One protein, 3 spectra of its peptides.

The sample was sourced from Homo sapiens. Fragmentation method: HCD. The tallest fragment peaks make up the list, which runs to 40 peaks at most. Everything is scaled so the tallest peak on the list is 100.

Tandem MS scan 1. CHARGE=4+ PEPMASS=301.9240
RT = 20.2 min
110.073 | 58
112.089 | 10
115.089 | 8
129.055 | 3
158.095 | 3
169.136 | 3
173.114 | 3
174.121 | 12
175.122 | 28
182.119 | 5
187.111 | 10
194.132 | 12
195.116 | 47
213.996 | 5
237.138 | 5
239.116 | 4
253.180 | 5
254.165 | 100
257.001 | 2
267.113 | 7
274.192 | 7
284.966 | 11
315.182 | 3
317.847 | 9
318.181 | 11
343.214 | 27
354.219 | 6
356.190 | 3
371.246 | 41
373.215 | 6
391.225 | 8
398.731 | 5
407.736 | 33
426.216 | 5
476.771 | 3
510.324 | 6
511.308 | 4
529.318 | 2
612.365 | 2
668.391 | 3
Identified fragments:
175.122 y1 +R
274.192 y2 +V
371.246 y3 +P
343.214 y6^2+ +GTR
407.736 y7^2+ +E
317.847 y8^3+ +H
254.165 b2 +RP
391.225 b3 +H
158.095 y1-NH3
354.219 y3-NH3
510.324 y4-NH3
668.391 y6-NH3
398.731 y7-H2O^2+
237.138 b2-NH3
373.215 b3-H2O
187.111 b3-H2O^2+
239.116 internal-HE-CO
267.113 internal-HE
315.182 internal-GTR
110.073 immonium H
112.089 immonium R-NH3
318.181 y8^3+ isotope
Sequences that fit:
1. RPHEGTRPVR, 0.99

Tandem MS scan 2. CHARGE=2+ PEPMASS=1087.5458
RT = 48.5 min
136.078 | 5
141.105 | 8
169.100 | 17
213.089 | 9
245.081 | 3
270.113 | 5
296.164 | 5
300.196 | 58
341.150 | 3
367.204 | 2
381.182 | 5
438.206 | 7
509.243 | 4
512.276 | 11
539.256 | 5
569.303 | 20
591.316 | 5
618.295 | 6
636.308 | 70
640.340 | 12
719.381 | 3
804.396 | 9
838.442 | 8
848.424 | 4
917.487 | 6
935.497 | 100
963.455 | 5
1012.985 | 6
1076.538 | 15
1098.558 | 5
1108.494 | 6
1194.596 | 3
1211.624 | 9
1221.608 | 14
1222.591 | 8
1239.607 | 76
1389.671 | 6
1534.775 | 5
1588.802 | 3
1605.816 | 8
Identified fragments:
300.196 y3 +PAL
512.276 y5 +PD
569.303 y6 +G
640.340 y7 +A
838.442 y9 +PT
935.497 y10 +P
1098.558 y11 +Y
591.316 b5
719.381 b6 +Q
848.424 b7 +E
963.455 b8 +D
1076.538 b9 +L
1239.607 b10 +Y
1534.775 b13 +PPT
1605.816 b14 +A
917.487 y10-H2O
1221.608 b10-H2O
1222.591 b10-NH3
1012.985 b19-H2O^2+
141.105 internal-PA-CO
169.100 internal-PA
213.089 internal-PD
245.081 internal-ED
270.113 internal-GPD
296.164 internal-PPT
341.150 internal-AGPD
367.204 internal-PPTA
381.182 internal-PDPA
539.256 internal-PTAGPD
136.078 immonium Y
Sequences that fit:
1. KSDLFQEDLYPPTAGPDPAL, 0.99

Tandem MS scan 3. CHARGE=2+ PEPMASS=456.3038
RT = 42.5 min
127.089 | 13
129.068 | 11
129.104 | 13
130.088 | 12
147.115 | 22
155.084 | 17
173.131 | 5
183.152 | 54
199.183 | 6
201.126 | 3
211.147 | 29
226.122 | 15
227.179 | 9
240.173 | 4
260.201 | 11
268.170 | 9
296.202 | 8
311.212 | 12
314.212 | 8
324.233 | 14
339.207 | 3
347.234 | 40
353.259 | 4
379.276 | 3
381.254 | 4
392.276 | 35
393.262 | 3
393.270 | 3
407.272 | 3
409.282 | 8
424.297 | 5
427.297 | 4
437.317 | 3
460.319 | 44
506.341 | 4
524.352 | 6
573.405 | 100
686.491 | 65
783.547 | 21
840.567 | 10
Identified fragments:
147.115 y1 +K
260.201 y2 +L
347.234 y3 +S
460.319 y4 +I
573.405 y5 +L
686.491 y6 +L
783.547 y7 +P
392.276 y7^2+
840.567 y8 +G
129.068 b2 +AG
226.122 b3 +P
339.207 b4 +L
129.104 y1-H2O
130.088 y1-NH3
311.212 a4
127.089 internal-GP-CO
155.084 internal-GP
173.131 internal-IS-CO
183.152 internal-PL-CO
199.183 internal-LL-CO
201.126 internal-IS
211.147 internal-PL
227.179 internal-LL
268.170 internal-GPL
296.202 internal-LIS-H2O
314.212 internal-LIS
324.233 internal-PLL
381.254 internal-GPLL
427.297 internal-LLIS
437.317 internal-PLLI
524.352 internal-PLLIS
Sequences that fit:
1. AGPLLISLK, 0.99

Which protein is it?
Coronin-1A (CORO1A, P31146).

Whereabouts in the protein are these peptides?
RPHEGTRPVR (216-225), KSDLFQEDLYPPTAGPDPAL (355-374), AGPLLISLK (385-393).

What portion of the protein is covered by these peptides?
The sequence coverage is 39 of 461 residues, equal to 8%.